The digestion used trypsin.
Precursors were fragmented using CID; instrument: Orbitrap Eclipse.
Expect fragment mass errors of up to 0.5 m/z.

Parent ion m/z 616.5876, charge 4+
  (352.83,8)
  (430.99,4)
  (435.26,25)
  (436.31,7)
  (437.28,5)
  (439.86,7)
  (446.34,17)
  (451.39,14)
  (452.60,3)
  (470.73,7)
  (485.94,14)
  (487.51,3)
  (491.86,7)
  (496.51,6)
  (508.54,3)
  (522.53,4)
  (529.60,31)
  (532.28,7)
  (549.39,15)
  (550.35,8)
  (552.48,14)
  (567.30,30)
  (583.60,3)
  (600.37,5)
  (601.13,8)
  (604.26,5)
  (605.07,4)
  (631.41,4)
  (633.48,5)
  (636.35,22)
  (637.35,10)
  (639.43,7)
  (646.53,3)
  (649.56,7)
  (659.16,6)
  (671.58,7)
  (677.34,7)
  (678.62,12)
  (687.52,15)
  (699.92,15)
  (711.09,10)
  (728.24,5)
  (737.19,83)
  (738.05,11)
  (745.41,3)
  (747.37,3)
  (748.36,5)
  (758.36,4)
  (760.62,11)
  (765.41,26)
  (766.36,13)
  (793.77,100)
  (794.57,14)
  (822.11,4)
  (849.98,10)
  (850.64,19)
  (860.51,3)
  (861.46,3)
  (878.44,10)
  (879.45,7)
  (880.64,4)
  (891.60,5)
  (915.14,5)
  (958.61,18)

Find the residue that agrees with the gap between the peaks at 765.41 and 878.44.
The spacing of 113.03 matches leucine or isoleucine (L/I), whose residue mass is 113.08.

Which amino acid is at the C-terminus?
Arginine, i.e. R.

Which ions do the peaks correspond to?
y3: 435.26
y4: 549.39
y5: 636.35
y6: 765.41
y7: 878.44
y12²⁺: 711.09
b3²⁺: 352.83
b10²⁺: 737.19
b11²⁺: 793.77
b11³⁺: 529.60
b12²⁺: 849.98
b12³⁺: 567.30
y4-NH3: 532.28
y6-H2O: 747.37
y6-NH3: 748.36
b9-H2O²⁺: 678.62
b9²⁺ or b3-NH3: 687.52
y3 isotope: 436.31
y5 isotope: 637.35
y6 isotope: 766.36
y7 isotope: 879.45

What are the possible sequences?
* RK[TMTpro]DPELWGSVLLESNPYR (secure, 99%)

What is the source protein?
Clathrin heavy chain 1 (CLTC, Q00610), residues 950 to 967.

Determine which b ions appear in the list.
b3, b10, b11 and b12.

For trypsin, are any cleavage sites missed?
2, on the C-terminal side of R1 and K2.

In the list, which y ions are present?
y3, y4, y5, y6, y7 and y12.